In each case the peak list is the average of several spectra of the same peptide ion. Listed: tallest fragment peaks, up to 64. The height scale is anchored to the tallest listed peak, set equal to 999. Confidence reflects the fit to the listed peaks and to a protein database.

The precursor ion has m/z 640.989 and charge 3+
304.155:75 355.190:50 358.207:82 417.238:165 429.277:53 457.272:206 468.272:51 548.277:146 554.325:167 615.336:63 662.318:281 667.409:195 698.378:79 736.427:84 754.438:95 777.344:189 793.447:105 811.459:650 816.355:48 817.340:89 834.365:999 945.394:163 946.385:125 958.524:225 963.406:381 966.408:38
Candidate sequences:
  IPFVPISGFEGDNMIER - very strong, 99%
Chemical formula: C87H133N21O26S
Order not shown by the fragments: I1-F3, E16-R17
Peak assignments: 304.155 y2; 355.190 int(PISG); 358.207 b3; 417.238 y3; 429.277 a4; 457.272 b4; 548.277 y4; 554.325 b5; 662.318 y5; 667.409 b6; 736.427 b7-H2O; 754.438 b7; 777.344 y6; 793.447 b8-H2O; 811.459 b8; 816.355 y7-H2O; 817.340 y7-NH3; 834.365 y7; 945.394 y8-H2O; 946.385 y8-NH3; 958.524 b9; 963.406 y8

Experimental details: The sample derives from Zea mays. Fragmented using CID.